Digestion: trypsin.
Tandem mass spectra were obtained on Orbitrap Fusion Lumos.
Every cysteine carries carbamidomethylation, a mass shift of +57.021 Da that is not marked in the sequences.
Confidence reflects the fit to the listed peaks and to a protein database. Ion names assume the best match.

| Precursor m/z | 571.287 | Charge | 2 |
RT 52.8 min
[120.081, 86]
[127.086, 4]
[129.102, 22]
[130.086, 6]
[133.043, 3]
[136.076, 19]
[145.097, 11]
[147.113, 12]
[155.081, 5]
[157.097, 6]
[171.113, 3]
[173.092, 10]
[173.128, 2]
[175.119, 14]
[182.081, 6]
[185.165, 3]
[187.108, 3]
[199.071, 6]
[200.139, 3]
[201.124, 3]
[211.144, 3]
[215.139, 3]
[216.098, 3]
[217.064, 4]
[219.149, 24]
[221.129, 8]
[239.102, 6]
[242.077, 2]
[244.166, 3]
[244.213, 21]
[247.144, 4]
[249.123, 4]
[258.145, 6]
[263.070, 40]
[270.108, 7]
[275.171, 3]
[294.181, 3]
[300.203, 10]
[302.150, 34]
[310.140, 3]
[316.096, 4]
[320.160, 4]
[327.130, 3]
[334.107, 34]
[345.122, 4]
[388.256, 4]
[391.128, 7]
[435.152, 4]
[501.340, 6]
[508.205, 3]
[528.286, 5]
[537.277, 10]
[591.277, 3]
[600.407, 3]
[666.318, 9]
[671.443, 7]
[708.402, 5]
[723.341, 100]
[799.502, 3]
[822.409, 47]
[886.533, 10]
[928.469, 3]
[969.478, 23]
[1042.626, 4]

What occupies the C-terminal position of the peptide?
Arginine, symbol R.

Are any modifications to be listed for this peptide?
No, none to report.

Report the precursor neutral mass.
Result 1140.559 Da; calc: (m/z − 1.00728) × 2.

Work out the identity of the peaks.
ion	m/z
immonium F	120.081
a(2)+	145.097
b(2)-H2O+	155.081
b(2)+	173.092
y(1)+	175.119
int. FV-CO	219.149
int. TF-CO	221.129
int. FV	247.144
int. TF	249.123
b(3)-H2O+	302.150
b(3)+	320.160
y(4)+	537.277
y(5)+	666.318
y(6)+	723.341
y(7)+	822.409
y(8)+	969.478

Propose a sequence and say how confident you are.
ATFVGENFTR, 99%
Probable second peptide in the scan: VGVSQAVLLQK (2+), giving y(1)+ 147.113, b(2)+ 157.097, y(2)+ 275.171, y(3)+ 388.256, y(4)+ 501.340, y(5)+ 600.407, y(6)+ 671.443, y(7)+ 799.502, y(8)+ 886.533, y(10)+ 1042.626